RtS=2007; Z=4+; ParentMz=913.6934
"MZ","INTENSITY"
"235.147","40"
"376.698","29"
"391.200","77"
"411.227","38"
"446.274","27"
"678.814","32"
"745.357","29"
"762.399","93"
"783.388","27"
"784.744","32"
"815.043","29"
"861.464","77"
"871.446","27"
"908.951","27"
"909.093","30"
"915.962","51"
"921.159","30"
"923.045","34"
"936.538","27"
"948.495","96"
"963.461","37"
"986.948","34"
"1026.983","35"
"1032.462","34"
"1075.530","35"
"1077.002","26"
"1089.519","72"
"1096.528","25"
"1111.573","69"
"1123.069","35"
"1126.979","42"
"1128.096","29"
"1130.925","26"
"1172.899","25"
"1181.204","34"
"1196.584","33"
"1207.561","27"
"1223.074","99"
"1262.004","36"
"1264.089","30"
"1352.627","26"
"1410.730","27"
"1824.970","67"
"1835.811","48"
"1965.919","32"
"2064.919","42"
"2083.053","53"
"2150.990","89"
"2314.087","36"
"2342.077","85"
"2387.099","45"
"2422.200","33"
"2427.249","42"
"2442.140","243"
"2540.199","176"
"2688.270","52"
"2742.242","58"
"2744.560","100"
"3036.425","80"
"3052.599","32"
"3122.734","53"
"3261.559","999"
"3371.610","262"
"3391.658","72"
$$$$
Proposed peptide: VYQPQPHPQPPPYGHC[+57.0215]VTDSGVVYSVGMQWLK
Reliability: 90%
Lower-ranked matches: none
Modifications: carbamidomethylation on C16
Elemental formula: C167H243N43O46S2
Monoisotopic mass: 3650.7439 Da
Bond coverage: 9 of 31
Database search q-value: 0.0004
From protein: Fibronectin (FN1, P02751)
Residues: 293-324
Taxon: Homo sapiens
Measured neutral mass: 3650.744 Da
Peptide ends: one end was not made by the enzyme
Residues the ladder does not order: V1-Q3, P4-Q5, P6-Q9, P10-V22, G27-Q29, W30-K32
Annotation: 235.147 a2+; 391.200 b3+; 446.274 y3+; 745.357 y6-NH3+; 762.399 y6+; 861.464 y7+; 948.495 y8+; 1075.530 b9+; 1111.573 y9+; 1352.627 b24++; 1965.919 b17-NH3+; 2442.140 b22+; 2688.270 y24-NH3+; 3036.425 y27+; 3261.559 y29+; 3371.610 y30-H2O+

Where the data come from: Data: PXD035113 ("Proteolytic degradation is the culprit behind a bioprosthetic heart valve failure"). Taxon: Homo sapiens. Cleaved with trypsin. Spectrometer: maXis.